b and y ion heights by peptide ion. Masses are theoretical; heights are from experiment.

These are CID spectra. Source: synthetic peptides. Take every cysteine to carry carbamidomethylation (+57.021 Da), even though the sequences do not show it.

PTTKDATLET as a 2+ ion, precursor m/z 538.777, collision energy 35
199.11 | 4 (b2); 249.11 | 5 (y2)
300.16 | 2 (b3); 362.19 | 2 (y3)
414.73 | 9 (b8 2+); 428.25 | 4 (b4)
463.24 | 3 (y4); 479.25 | 100 (b9 2+)
490.25 | 2 (y9 2+); 543.28 | 1 (b5)
614.31 | 9 (b6); 715.36 | 11 (b7)
777.40 | 3 (y7); 828.45 | 42 (b8)
878.45 | 19 (y8); 957.49 | 19 (b9)
979.49 | 6 (y9)

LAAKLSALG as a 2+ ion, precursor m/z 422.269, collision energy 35
185.13 | 28 (b2); 189.12 | 9 (y2)
256.17 | 3 (b3); 260.16 | 3 (y3)
328.21 | 4 (b7 2+); 347.19 | 2 (y4)
384.75 | 100 (b8 2+); 460.28 | 2 (y5)
497.34 | 4 (b5); 584.38 | 11 (b6)
588.37 | 5 (y6); 655.41 | 47 (b7)
659.41 | 70 (y7); 730.45 | 10 (y8)
768.50 | 4 (b8)

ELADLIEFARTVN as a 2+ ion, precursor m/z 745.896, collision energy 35
243.13 | 4 (b2); 314.17 | 2 (b3)
333.18 | 6 (y3); 429.20 | 6 (b4)
475.26 | 2 (y8 2+); 489.28 | 42 (y4)
542.28 | 17 (b5); 560.32 | 26 (y5)
579.81 | 21 (b10 2+); 589.31 | 2 (y10 2+)
624.83 | 2 (y11 2+); 630.34 | 62 (b11 2+)
655.37 | 25 (b6); 679.87 | 100 (b12 2+)
681.37 | 19 (y12 2+); 707.38 | 28 (y6)
784.41 | 15 (b7); 836.43 | 57 (y7)
931.48 | 17 (b8); 949.51 | 28 (y8)
1002.51 | 28 (b9); 1062.59 | 8 (y9)
1158.62 | 26 (b10); 1177.62 | 6 (y10)
1248.66 | 4 (y11); 1259.66 | 23 (b11)
1358.73 | 17 (b12)

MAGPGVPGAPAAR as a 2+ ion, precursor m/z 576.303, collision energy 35
414.25 | 4 (y4); 446.75 | 10 (y10 2+)
475.26 | 13 (y11 2+); 485.28 | 6 (y5)
513.25 | 61 (b6); 639.36 | 100 (y7)
738.43 | 4 (y8)

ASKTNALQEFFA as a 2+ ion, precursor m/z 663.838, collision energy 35
237.12 | 26 (y2); 287.17 | 7 (b3)
384.19 | 10 (y3); 388.22 | 6 (b4)
472.25 | 4 (b9 2+); 502.26 | 13 (b5)
513.23 | 20 (y4); 545.78 | 18 (b10 2+)
573.30 | 32 (b6); 584.80 | 9 (y10 2+)
619.31 | 100 (b11 2+); 628.32 | 6 (y11 2+)
641.29 | 59 (y5); 686.38 | 52 (b7)
754.38 | 28 (y6); 814.44 | 55 (b8)
825.41 | 9 (y7); 939.46 | 6 (y8)
943.48 | 35 (b9); 1040.50 | 8 (y9)
1090.55 | 82 (b10); 1168.60 | 3 (y10)

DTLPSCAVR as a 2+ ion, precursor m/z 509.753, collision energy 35
175.12 | 2 (y1); 217.08 | 6 (b2)
330.17 | 11 (b3); 345.22 | 24 (y3)
401.72 | 23 (y7 2+); 592.29 | 2 (y5)
689.34 | 100 (y6); 802.42 | 7 (y7)
844.39 | 3 (b8)

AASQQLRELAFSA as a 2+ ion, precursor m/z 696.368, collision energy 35
324.16 | 10 (y3); 395.19 | 4 (y4)
486.23 | 2 (b5); 499.27 | 8 (b9 2+)
508.28 | 2 (y5); 534.79 | 44 (b10 2+)
581.81 | 3 (y10 2+); 599.31 | 18 (b6)
608.33 | 100 (b11 2+); 625.33 | 3 (y11 2+)
637.32 | 22 (y6); 651.84 | 71 (b12 2+)
660.85 | 2 (y12 2+); 755.42 | 4 (b7)
793.42 | 4 (y7); 884.46 | 3 (b8)
906.50 | 2 (y8); 997.54 | 23 (b9)
1034.56 | 3 (y9); 1068.58 | 46 (b10)
1215.65 | 8 (b11)

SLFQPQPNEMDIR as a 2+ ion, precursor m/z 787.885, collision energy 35
288.20 | 5 (y2); 348.19 | 5 (b3)
403.23 | 1 (y3); 476.25 | 10 (b4)
501.74 | 1 (y8 2+); 534.27 | 3 (y4)
550.26 | 14 (y9 2+); 573.30 | 3 (b5)
614.29 | 7 (y10 2+); 663.31 | 1 (y5)
687.83 | 11 (y11 2+); 701.36 | 9 (b6)
874.41 | 25 (y7); 1002.47 | 3 (y8)
1041.50 | 2 (b9); 1099.52 | 100 (y9)
1172.54 | 1 (b10); 1227.58 | 2 (y10)
1287.57 | 4 (b11); 1400.65 | 2 (b12)

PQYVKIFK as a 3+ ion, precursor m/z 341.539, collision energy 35
147.11 | 30 (y1); 204.14 | 28 (y3 2+)
226.12 | 46 (b2); 268.18 | 13 (y4 2+)
294.18 | 57 (y2); 308.68 | 6 (b5 2+)
317.72 | 11 (y5 2+); 365.22 | 28 (b6 2+)
389.18 | 57 (b3); 399.25 | 74 (y6 2+)
407.27 | 100 (y3); 438.75 | 39 (b7 2+)
463.28 | 28 (y7 2+); 488.25 | 54 (b4)
535.36 | 35 (y4); 616.35 | 17 (b5)
634.43 | 4 (y5); 729.43 | 2 (b6)

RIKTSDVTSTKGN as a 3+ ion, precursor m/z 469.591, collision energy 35
190.08 | 2 (y2); 270.19 | 15 (b2)
293.69 | 6 (b5 2+); 304.16 | 9 (y6 2+)
318.18 | 6 (y3); 351.20 | 64 (b6 2+)
353.69 | 6 (y7 2+); 398.29 | 15 (b3)
400.73 | 72 (b7 2+); 411.20 | 6 (y8 2+)
419.22 | 62 (y4); 451.26 | 47 (b8 2+)
454.72 | 26 (y9 2+); 499.34 | 6 (b4)
505.24 | 9 (y10 2+); 506.26 | 55 (y5)
545.30 | 13 (b10 2+); 569.29 | 6 (y11 2+)
586.37 | 6 (b5); 607.30 | 100 (y6)
609.35 | 28 (b11 2+); 625.83 | 9 (y12 2+)
637.86 | 26 (b12 2+); 701.39 | 11 (b6)
706.37 | 23 (y7); 800.46 | 6 (b7)
821.40 | 4 (y8)

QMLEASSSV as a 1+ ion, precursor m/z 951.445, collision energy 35
373.19 | 9 (b3); 379.18 | 3 (y4)
450.22 | 7 (y5); 502.23 | 29 (b4)
573.27 | 52 (b5); 579.26 | 29 (y6)
660.30 | 54 (b6); 692.35 | 36 (y7)
747.33 | 59 (b7); 823.39 | 3 (y8)
834.37 | 100 (b8)

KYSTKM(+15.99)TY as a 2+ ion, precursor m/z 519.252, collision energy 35
182.08 | 4 (y1); 283.13 | 12 (y2)
292.17 | 21 (b2); 428.72 | 58 (b7 2+)
430.16 | 21 (y3); 455.20 | 12 (y7 2+)
480.25 | 12 (b4); 558.26 | 12 (y4)
608.34 | 29 (b5); 659.31 | 8 (y5)
746.34 | 71 (y6); 755.38 | 17 (b6)
909.40 | 100 (y7)

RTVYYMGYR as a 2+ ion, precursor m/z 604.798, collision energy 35
175.12 | 16 (y1); 395.20 | 11 (y3)
520.29 | 21 (b4); 526.24 | 11 (y4)
683.35 | 32 (b5); 689.31 | 16 (y5)
814.39 | 58 (b6); 852.37 | 32 (y6)
871.41 | 63 (b7); 951.44 | 47 (y7)
1034.48 | 89 (b8); 1052.49 | 100 (y8)

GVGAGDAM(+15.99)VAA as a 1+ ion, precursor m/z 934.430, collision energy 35
407.20 | 2 (y4); 457.20 | 3 (b6)
478.23 | 3 (y5); 528.24 | 3 (b7)
593.26 | 3 (y6); 650.28 | 2 (y7)
675.28 | 20 (b8); 721.32 | 2 (y8)
774.35 | 98 (b9); 778.34 | 17 (y9)
845.38 | 100 (b10)